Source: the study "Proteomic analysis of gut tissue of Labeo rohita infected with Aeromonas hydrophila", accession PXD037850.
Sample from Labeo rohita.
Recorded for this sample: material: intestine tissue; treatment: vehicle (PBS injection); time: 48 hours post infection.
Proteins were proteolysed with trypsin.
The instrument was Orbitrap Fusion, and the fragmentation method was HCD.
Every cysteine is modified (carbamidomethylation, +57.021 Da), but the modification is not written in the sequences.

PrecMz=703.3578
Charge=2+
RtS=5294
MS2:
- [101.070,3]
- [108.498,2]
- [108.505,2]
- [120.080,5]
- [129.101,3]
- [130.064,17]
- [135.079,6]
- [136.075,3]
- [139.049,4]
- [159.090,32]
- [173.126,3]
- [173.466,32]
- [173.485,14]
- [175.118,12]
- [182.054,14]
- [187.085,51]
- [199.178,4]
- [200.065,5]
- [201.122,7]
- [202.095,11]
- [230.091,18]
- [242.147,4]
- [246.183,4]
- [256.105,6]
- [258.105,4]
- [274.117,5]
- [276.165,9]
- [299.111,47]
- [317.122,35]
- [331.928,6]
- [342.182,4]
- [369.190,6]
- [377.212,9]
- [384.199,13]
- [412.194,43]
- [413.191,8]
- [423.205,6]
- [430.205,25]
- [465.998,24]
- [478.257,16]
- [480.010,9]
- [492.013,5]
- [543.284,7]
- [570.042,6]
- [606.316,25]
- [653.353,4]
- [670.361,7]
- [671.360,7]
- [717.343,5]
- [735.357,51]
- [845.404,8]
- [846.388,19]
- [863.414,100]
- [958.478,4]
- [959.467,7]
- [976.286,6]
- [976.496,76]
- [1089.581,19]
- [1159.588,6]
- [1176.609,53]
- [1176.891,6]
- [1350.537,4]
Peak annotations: y1 +R = 175.12 | y2 +T = 276.17 | y3 +T = 377.21 | y4 +T = 478.26 | y5 +Q = 606.32 | y6 +E = 735.36 | y7 +Q = 863.41 | y8 +L = 976.50 | y9 +L = 1089.58 | y10 +S = 1176.61 | b1 +(carb)-W = 230.09 | b2 +S = 317.12 | b3 +L = 430.21 | b4 +L = 543.28 | y6-H2O = 717.34 | y7-H2O = 845.40 | y7-NH3 = 846.39 | y7-H2O++ = 423.21 | y8-NH3 = 959.47 | y10-NH3 = 1159.59 | b2-H2O = 299.11 | b3-H2O = 412.19 | a1 = 202.10 | int(SL-CO) = 173.13 | int(SL) = 201.12 | int(LQ) = 242.15 | int(QE) = 258.11 | Q immonium = 101.07 | W immonium = 159.09
Suggested sequence: (carb)-WSLLQEQTTTR, probability 90%
Modifications: carbamylation on the N-terminus
Elemental formula: C60H96N18O21
Calculated mass: 1404.6997 Da
Error: +0.9 ppm
Share of listed intensity explained: 69%
Bonds covered: 10 of 10
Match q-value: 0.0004
Protein match: Keratin, type II cytoskeletal 8 (H4Q32_012268, A0ABQ8MPB2)
Protein positions: 158-168
Protein's organism: Labeo rohita
Precursor neutral mass: 1404.701 Da